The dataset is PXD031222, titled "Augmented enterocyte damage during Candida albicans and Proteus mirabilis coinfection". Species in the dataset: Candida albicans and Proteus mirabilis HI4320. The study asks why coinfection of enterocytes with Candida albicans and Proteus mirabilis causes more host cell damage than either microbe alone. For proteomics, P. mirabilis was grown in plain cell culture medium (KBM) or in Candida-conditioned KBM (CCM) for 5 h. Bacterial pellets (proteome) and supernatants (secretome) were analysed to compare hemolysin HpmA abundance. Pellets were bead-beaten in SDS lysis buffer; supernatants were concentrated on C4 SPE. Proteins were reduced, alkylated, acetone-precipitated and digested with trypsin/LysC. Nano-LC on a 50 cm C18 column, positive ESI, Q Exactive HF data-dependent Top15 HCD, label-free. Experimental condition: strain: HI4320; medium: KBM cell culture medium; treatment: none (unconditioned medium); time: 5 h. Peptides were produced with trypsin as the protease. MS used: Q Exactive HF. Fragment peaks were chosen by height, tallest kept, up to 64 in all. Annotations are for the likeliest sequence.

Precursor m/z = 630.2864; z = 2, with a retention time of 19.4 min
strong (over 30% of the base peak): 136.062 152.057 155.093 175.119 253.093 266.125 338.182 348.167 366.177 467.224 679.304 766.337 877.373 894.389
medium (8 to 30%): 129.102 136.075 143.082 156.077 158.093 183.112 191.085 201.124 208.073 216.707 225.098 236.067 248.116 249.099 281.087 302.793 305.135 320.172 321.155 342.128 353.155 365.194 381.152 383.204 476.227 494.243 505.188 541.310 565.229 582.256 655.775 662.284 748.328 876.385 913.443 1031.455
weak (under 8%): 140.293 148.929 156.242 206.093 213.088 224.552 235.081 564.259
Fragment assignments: 175.12: y1 +R | 338.18: y2 +Y | 467.22: y3 +E | 582.26: y4 +D | 679.30: y5 +P | 766.34: y6 +S | 894.39: y7 +Q | 1031.46: y8 +H | 366.18: b3 +LDH | 158.09: y1-NH3 | 320.17: y2-H2O | 321.16: y2-NH3 | 565.23: y4-NH3 | 748.33: y6-H2O | 876.39: y7-H2O | 877.37: y7-NH3 | 348.17: b3-H2O | 476.23: b4-H2O | 201.12: a2 | 213.09: internal-PD | 225.10: internal-DH-CO | 253.09: internal-DH | 266.13: internal-HQ | 342.13: internal-PDE | 353.16: internal-HQS | 381.15: internal-DHQ | 136.08: imm. Y
Leading candidate: LDHQSPDEYR [confident]
Mass error: +0.3 ppm | Bonds covered: 8 of 9 | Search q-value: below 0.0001 | Taxon: Proteus mirabilis | Order taken from the database: L1-D2